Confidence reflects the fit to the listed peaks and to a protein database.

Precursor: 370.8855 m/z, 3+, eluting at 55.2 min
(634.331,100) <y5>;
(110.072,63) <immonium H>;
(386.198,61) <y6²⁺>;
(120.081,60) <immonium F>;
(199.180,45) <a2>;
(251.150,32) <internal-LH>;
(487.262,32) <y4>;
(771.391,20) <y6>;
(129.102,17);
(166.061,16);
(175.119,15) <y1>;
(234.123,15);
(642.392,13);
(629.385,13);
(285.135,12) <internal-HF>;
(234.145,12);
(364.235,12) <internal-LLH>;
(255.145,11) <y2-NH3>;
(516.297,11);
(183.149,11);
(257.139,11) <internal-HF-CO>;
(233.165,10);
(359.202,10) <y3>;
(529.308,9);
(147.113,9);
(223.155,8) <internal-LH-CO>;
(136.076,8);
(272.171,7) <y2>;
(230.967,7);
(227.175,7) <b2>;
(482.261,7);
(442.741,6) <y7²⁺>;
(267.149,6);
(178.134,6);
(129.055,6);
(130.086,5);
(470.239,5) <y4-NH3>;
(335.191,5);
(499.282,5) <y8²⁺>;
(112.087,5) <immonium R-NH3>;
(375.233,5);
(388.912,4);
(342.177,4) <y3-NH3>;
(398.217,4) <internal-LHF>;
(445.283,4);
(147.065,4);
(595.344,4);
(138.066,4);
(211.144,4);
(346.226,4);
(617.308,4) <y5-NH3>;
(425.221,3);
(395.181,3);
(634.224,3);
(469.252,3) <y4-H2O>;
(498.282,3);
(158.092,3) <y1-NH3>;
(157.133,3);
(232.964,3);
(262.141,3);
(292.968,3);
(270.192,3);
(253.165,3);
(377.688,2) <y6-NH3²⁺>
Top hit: LLLHFQSPR, 99%
Modifications: none
Mass error: +0.1 ppm
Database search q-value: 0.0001
Protein match: Seizure 6-like protein 2 (SEZ6L2, Q6UXD5)
Position in protein: 264-272
Observed mass: 1109.635 Da
Residues the ladder does not order: none

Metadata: Origin (species): Homo sapiens. Proteins were cut into peptides with trypsin. How were the spectra acquired? On Q Exactive Plus, using HCD.